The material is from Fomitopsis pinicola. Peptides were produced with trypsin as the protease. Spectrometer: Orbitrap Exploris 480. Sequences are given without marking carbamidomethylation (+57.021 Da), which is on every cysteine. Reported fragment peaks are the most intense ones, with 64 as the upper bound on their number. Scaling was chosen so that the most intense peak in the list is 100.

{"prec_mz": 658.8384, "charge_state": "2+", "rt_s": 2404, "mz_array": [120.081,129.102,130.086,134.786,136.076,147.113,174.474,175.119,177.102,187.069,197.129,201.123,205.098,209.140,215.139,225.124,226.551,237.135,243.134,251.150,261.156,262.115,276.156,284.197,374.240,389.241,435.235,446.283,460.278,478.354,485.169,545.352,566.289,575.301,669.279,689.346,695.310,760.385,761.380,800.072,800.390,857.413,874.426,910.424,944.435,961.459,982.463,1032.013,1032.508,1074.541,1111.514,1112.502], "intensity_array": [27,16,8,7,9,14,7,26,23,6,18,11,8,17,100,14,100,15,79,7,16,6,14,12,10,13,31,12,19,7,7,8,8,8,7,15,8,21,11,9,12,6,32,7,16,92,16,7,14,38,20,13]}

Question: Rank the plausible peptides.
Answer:
* ELISNANDALEK (0.99)

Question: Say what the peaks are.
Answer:
| m/z | ion |
|---|---|
| 147.113 | y1 |
| 276.156 | y2 |
| 389.241 | y3 |
| 460.278 | y4 |
| 575.301 | y5 |
| 689.346 | y6 |
| 760.385 | y7 |
| 874.426 | y8 |
| 961.459 | y9 |
| 1074.541 | y10 |
| 243.134 | b2 |
| 129.102 | y1-H2O |
| 130.086 | y1-NH3 |
| 944.435 | y9-NH3 |
| 225.124 | b2-H2O |
| 910.424 | b9-H2O |
| 215.139 | a2 |
| 201.123 | int IS |

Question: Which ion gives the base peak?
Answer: The peak at m/z 215.139 comes from a2, that is, the first 2 residues (EL), charge 1+, minus CO.